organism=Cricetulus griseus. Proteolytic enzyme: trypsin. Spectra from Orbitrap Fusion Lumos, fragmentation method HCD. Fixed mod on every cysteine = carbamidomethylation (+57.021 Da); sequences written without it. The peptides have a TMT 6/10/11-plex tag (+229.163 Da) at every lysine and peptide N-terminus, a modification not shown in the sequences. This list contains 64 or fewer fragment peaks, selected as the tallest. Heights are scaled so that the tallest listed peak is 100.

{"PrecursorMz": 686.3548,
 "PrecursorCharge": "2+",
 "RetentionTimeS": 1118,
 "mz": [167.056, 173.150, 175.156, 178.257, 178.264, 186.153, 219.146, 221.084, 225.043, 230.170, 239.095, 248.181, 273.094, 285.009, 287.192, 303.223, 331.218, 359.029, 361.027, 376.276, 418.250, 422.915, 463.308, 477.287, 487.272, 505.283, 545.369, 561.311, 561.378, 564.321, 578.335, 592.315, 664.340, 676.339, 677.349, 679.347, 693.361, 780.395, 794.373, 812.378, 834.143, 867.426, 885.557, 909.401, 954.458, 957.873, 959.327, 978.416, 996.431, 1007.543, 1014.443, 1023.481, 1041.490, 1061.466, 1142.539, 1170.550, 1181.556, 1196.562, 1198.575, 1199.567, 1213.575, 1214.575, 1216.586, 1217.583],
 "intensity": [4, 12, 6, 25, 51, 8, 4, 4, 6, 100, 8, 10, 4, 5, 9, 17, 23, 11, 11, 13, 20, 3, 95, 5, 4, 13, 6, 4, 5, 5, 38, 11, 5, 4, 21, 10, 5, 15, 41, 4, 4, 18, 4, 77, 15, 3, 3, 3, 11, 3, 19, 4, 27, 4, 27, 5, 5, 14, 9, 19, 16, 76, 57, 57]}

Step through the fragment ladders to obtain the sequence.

Precursor at m/z 686.3548 and 2+, hence neutral mass 1370.695 Da.

The y series goes from the C-terminus, and its starting value is water plus a proton (19.018):
y1 376.276: +357.258 = K(+229.16)
y2 463.308: +87.032 = S
y3 578.335: +115.027 = D
y4 693.361: +115.026 = D
y5 780.395: +87.034 = S
y6 867.426: +87.031 = S
y7 954.458: +87.032 = S
y8 1041.490: +87.032 = S
Remainder from the last y ion to MH+: 330.21 = T with the terminal +229.16

b ladder, read from the N-terminal end, beginning with a proton (1.007):
b1 331.218: +330.211 = T with the terminal +229.16
b2 418.250: +87.032 = S
b3 505.283: +87.033 = S
b4 592.315: +87.032 = S
b5 679.347: +87.032 = S
b6 794.373: +115.026 = D
b7 909.401: +115.028 = D
b8 996.431: +87.030 = S
Remaining mass between the last b ion and MH+ - H2O: 357.26 = K(+229.16)

The match is TSSSSDDSK (calculated mass 1370.693 Da).

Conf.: 99%
Fragment assignments: [(230.170, "whole tag"), (303.223, "a1"), (331.218, "b1"), (376.276, "y1"), (418.250, "b2"), (463.308, "y2"), (477.287, "a3"), (487.272, "b3-H2O"), (505.283, "b3"), (561.311, "y3-NH3"), (564.321, "a4"), (578.335, "y3"), (592.315, "b4"), (676.339, "y4-NH3"), (677.349, "precursor-H2O²⁺"), (679.347, "b5"), (693.361, "y4"), (780.395, "y5"), (794.373, "b6"), (867.426, "y6"), (909.401, "b7"), (954.458, "y7"), (978.416, "b8-H2O"), (996.431, "b8"), (1023.481, "y8-H2O"), (1041.490, "y8")]